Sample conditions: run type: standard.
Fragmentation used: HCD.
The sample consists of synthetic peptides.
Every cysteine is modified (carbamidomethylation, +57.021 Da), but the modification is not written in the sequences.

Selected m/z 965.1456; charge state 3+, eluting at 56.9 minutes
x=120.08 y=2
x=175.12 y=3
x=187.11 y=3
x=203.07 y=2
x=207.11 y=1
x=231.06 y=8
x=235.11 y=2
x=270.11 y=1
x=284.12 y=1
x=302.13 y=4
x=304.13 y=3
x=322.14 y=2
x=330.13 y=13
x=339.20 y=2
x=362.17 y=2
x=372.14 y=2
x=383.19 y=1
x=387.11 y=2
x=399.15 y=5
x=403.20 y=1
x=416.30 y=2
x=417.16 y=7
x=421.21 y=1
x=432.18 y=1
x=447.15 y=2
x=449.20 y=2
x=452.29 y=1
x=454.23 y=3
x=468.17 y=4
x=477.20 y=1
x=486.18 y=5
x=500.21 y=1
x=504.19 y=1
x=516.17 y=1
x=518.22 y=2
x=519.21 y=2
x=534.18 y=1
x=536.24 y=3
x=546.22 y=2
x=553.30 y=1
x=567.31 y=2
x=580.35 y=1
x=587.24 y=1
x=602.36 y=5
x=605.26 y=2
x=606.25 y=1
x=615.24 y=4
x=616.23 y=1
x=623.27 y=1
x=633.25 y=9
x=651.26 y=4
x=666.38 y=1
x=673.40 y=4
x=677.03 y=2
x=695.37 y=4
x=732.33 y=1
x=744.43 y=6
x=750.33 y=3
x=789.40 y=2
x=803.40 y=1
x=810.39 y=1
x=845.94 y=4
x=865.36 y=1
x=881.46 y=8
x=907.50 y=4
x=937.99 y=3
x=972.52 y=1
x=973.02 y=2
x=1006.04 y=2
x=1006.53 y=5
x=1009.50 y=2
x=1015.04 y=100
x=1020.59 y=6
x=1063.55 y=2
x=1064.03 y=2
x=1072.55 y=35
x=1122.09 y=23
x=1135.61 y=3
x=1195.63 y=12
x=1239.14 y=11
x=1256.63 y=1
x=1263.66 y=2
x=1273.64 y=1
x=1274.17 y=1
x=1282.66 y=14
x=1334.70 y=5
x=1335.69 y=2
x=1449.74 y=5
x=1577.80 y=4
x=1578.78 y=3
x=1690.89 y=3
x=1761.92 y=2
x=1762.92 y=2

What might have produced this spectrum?
DDVSSFVDPGLALQDAQDLYAAGEKIR 0.99

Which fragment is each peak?
| m/z | ion |
|---|---|
| 175.12 | y1 |
| 416.30 | y3 |
| 602.36 | y5 |
| 673.40 | y6 |
| 744.43 | y7 |
| 907.50 | y8 |
| 1020.59 | y9 |
| 1135.61 | y10 |
| 1263.66 | y11 |
| 1334.70 | y12 |
| 1449.74 | y13 |
| 1577.80 | y14 |
| 789.40 | y14(2+) |
| 1690.89 | y15 |
| 845.94 | y15(2+) |
| 1761.92 | y16 |
| 881.46 | y16(2+) |
| 937.99 | y17(2+) |
| 1015.04 | y19(2+) |
| 1072.55 | y20(2+) |
| 1122.09 | y21(2+) |
| 1195.63 | y22(2+) |
| 1239.14 | y23(2+) |
| 1282.66 | y24(2+) |
| 231.06 | b2 |
| 330.13 | b3 |
| 417.16 | b4 |
| 504.19 | b5 |
| 651.26 | b6 |
| 750.33 | b7 |
| 865.36 | b8 |
| 1006.04 | y19-H2O(2+) |
| 1006.53 | y19-NH3(2+) |
| 1063.55 | y20-H2O(2+) |
| 1064.03 | y20-NH3(2+) |
| 1273.64 | y24-H2O(2+) |
| 399.15 | b4-H2O |
| 486.18 | b5-H2O |
| 633.25 | b6-H2O |
| 732.33 | b7-H2O |
| 203.07 | a2 |
| 302.13 | a3 |
| 623.27 | a6 |
| 187.11 | internal VS |
| 207.11 | internal SF-CO |
| 235.11 | internal SF |
| 270.11 | internal DPG |
| 304.13 | internal SSF-H2O |
| 322.14 | internal SSF |
| 339.20 | internal PGLA |
| 362.17 | internal FVD |
| 383.19 | internal DPGL |
| 421.21 | internal VSSF |
| 449.20 | internal SFVD |
| 452.29 | internal PGLAL |
| 580.35 | internal PGLALQ |
| 120.08 | F immonium |
| 1762.92 | y16 M+1 |

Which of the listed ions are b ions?
b2, b3, b4, b5, b6, b7 and b8.

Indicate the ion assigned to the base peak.
Peak at m/z 1015.04, assigned y19(2+): the last 19 residues (PGLALQDAQDLYAAGEKIR), charge 2+.

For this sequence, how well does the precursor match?
Using the theoretical m/z of 965.1453, one obtains an error of +0.3 ppm.